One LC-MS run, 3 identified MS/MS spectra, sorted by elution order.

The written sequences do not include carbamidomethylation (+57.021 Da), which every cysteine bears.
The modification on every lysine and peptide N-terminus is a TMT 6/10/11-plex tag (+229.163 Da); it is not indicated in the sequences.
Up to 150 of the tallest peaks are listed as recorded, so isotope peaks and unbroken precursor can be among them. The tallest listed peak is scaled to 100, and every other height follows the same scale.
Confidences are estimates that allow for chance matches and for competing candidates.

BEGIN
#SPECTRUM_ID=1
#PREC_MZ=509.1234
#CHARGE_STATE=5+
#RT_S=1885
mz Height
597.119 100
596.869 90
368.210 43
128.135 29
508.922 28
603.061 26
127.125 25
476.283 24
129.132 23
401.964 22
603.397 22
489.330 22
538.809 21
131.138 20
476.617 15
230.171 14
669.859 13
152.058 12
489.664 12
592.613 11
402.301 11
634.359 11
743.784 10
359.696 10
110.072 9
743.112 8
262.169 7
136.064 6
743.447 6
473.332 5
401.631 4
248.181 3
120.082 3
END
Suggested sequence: HRPDLIDFDKLKK [0.90]
Elemental formula: C106[13C]16H201N25[15N]4O28
Monoisotopic mass: 2540.5614 Da
Mass error: +7.5 ppm
Share of listed intensity explained: 50%
Protein match: Spectrin beta chain, non-erythrocytic 1 (SPTBN1, Q01082)
Species: Homo sapiens
Measured neutral mass: 2540.581 Da
Fragment annotation:
368.210 b4^2
128.135 reporter
603.061 y9^3
127.125 reporter
129.132 reporter
401.964 y4^3
603.397 y9^3+i
489.330 y6^3
538.809 b7^2
131.138 reporter
230.171 tag ion
669.859 b9^2
489.664 y6^3+i
402.301 y4^3+i
359.696 b4-17^2
110.072 immonium H
262.169 b2^2
120.082 immonium F

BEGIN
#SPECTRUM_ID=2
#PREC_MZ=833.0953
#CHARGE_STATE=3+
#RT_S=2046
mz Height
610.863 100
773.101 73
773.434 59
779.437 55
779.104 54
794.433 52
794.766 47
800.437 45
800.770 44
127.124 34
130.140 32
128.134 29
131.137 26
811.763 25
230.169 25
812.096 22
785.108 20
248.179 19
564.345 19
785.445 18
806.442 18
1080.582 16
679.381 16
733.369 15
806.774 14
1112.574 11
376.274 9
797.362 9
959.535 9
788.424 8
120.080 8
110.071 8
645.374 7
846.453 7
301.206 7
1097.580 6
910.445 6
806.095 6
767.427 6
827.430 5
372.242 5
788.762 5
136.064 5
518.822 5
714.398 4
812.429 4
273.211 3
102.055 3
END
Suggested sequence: AAM(+15.99)YDIISS(+79.97)PSKDSTK [0.95]; AAM(+15.99)YDIIS(+79.97)SPSKDSTK [0.05]
Elemental formula: C97[13C]12H181N21[15N]3O37PS
Monoisotopic mass: 2496.2791 Da
Mass error: -6.0 ppm
Share of listed intensity explained: 55%
Protein match: Nipped-B-like protein (NIPBL, Q6KC79)
Species: Homo sapiens
Measured neutral mass: 2496.264 Da
Fragment annotation for the first candidate:
610.863 y7^2
794.433 y10^2
800.437 precursor-98^3
800.770 precursor-98^3+i
127.124 reporter
130.140 reporter
128.134 reporter
131.137 reporter
811.763 precursor-64^3
230.169 tag ion
812.096 precursor-64^3+i
564.345 y3
679.381 y4
733.369 b5-64
376.274 y1
797.362 b5
959.535 b7-64
645.374 y8-98^2
846.453 b6-64
301.206 b1
910.445 b6
827.430 precursor-17^3
372.242 b2
518.822 y5^2
812.429 precursor-64^3+2i
273.211 a1

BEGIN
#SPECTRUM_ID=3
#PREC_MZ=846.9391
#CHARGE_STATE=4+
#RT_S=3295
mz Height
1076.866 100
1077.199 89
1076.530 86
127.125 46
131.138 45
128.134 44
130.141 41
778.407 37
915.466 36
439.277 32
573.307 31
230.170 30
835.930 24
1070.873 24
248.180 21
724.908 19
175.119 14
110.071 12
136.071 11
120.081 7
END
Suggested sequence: DIDFLKEEEHDCFLEEIMTKR [0.90]
Elemental formula: C141[13C]12H241N32[15N]3O46S2
Monoisotopic mass: 3383.7350 Da
Mass error: -2.3 ppm
Share of listed intensity explained: 59%
Protein match: Inosine-5'-monophosphate dehydrogenase 2 (IMPDH2, P12268)
Species: Homo sapiens
Measured neutral mass: 3383.727 Da
Fragment annotation:
127.125 reporter
131.138 reporter
128.134 reporter
130.141 reporter
778.407 y10^2
915.466 b11^2
439.277 y5^2
573.307 b3
230.170 tag ion
835.930 y11^2
1070.873 b20^3
724.908 b8^2
175.119 y1
110.071 immonium H
120.081 immonium F

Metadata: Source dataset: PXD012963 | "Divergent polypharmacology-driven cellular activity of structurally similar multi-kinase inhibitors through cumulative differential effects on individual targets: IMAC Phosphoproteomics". Derived from Homo sapiens. The study compares two structurally related multi-kinase inhibitors, foretinib and cabozantinib, in lung cancer cells to explain their different anticancer activity. This dataset holds IMAC phosphoproteomics of H1155 cells treated with either drug or DMSO in duplicate, with all six samples combined in one TMT 6-plex pool and split into fractions. H1155 cells treated 3 h with 1 µM drug or DMSO; TMT 6-plex labelling, basic pH reversed-phase fractionation into 12 fractions, IMAC phosphopeptide enrichment; nano C18 LC, 120 min gradient, Q Exactive Plus data-dependent MS/MS. Recorded for this sample: strain: NCI-H1155; material: cells; health: lung cancer cell line; dose: 1 µM; time: 3 h; extract: IMAC phosphopeptide enrichment; tmt channels: DMSO vehicle, foretinib, cabozantinib (duplicates each). The digest was prepared with trypsin.